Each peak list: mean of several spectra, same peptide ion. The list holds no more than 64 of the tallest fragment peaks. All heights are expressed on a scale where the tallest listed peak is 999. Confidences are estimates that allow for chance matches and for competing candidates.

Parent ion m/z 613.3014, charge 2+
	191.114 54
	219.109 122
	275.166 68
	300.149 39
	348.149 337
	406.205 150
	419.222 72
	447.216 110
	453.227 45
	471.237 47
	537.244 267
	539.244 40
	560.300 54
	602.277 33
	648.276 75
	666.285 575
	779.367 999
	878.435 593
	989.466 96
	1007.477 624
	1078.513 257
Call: FAEVLEMMGAK (0.99)
Modifications: none
Formula: C54H88N12O16S2
Calculated monoisotopic mass: 1224.5883 Da
Residues whose order the peaks leave open: G9-K11
Fragment annotation: 275.17 is y3, 406.21 is y4, 537.24 is y5, 666.29 is y6, 779.37 is y7, 878.44 is y8, 1007.48 is y9, 1078.51 is y10, 219.11 is b2, 348.15 is b3, 447.22 is b4, 560.30 is b5, 648.28 is y6-18, 989.47 is y9-18, 191.11 is a2, 419.22 is a4, 300.15 is int. AEV, 471.24 is int. EVLE

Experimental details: Taxonomy: Zea mays. Fragmentation mode: CID.